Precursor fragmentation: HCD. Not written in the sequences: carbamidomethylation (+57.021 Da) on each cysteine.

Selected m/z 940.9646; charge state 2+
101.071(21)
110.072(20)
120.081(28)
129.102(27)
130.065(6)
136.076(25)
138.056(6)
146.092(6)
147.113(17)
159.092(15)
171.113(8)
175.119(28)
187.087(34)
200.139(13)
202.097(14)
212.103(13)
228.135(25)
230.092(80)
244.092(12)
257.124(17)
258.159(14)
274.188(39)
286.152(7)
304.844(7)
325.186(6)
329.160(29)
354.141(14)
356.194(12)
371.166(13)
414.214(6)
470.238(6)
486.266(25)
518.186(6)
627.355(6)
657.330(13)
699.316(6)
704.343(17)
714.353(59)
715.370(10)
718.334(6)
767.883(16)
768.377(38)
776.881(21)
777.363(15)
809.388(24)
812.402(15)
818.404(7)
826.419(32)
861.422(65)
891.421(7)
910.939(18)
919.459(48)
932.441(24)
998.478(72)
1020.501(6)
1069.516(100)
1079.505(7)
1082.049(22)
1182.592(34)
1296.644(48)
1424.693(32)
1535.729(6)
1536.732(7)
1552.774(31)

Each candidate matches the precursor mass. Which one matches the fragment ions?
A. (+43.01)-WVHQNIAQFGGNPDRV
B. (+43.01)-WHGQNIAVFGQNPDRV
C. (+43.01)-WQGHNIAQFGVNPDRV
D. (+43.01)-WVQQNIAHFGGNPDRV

The answer is D. Per candidate, the matched b and y ions number 11 for A, 5 for B, 4 for C and 18 for D.

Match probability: 99%
Peaks accounted for: 101.071 [imm. Q] | 110.072 [imm. H] | 120.081 [imm. F] | 159.092 [imm. W] | 200.139 [internal VQ-28] | 202.097 [a1] | 212.103 [internal NP] | 228.135 [internal VQ] | 230.092 [b1] | 257.124 [internal QQ] | 274.188 [y2] | 329.160 [b2] | 356.194 [internal VQQ] | 371.166 [internal QQN] | 470.238 [internal VQQN] | 486.266 [y4] | 657.330 [y6] | 699.316 [b5] | 704.343 [y13-17^2+] | 714.353 [y7] | 767.883 [y14-18^2+] | 768.377 [y14-17^2+] | 776.881 [y14^2+] | 812.402 [b6] | 826.419 [y15^2+] | 861.422 [y8] | 932.441 [precursor-17^2+] | 998.478 [y9] | 1020.501 [b8] | 1069.516 [y10] | 1182.592 [y11] | 1296.644 [y12] | 1424.693 [y13] | 1535.729 [y14-17] | 1536.732 [y14-17 isotope] | 1552.774 [y14]